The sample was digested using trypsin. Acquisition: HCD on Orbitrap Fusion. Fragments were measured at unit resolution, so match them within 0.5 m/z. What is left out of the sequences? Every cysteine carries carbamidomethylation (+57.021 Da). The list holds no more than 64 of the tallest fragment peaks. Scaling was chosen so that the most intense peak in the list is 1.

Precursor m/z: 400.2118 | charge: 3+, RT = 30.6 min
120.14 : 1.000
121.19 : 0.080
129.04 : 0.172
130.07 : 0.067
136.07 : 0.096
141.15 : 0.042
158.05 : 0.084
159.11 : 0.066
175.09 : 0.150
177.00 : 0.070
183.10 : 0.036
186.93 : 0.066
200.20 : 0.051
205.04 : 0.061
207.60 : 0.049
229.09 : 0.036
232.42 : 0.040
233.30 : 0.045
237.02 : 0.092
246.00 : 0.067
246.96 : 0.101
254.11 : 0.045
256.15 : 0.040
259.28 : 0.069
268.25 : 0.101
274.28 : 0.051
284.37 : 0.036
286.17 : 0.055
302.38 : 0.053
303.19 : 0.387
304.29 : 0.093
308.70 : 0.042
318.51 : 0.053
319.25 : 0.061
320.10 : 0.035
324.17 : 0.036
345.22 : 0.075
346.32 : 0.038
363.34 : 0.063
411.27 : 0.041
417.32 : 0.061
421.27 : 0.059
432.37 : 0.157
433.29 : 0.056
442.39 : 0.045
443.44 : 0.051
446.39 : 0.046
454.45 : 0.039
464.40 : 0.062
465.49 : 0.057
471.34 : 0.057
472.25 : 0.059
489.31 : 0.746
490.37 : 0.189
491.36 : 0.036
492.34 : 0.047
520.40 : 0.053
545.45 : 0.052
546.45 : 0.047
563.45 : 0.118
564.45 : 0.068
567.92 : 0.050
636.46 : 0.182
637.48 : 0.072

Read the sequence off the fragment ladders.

The precursor, m/z 400.2118 with charge state 3+, has neutral mass 1197.614 Da.

y series, read from the C-terminus, starting from water plus a proton (19.018):
y1 175.09: +156.07 = R
y ion 303.19: +128.10 = tentatively K/Q, or A + G, order unknown
y ion 432.37: +129.18 = E
y ion 489.31: +56.94 = G
y ion 636.46: +147.15 = F
Step from the last y ion to MH+: 562.16 = a gap (residues unknown)

Start at 1.007 (a proton) and follow the b series from the N-terminus:
b2 200.20: +199.19 = tentatively A + K/Q, order unknown
b3 363.34: +163.14 = Y
b4 464.40: +101.06 = T
b5 563.45: +99.05 = V

Together the steps give <199.19>YTVFGE<128.10>R, with each open stretch written as its mass.

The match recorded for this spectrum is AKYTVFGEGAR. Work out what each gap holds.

199.19: AK, 199.132 by calculation
128.10: GA, 128.059 by calculation
Total: 1197.614 Da calculated, 1197.614 Da from the precursor.

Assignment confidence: high
Peak assignments:
175.09 y1
303.19 y3
432.37 y4
489.31 y5
636.46 y6
200.20 b2
363.34 b3
464.40 b4
563.45 b5
158.05 y1-17
120.14 immonium F
136.07 immonium Y
433.29 y4+i
490.37 y5+i
637.48 y6+i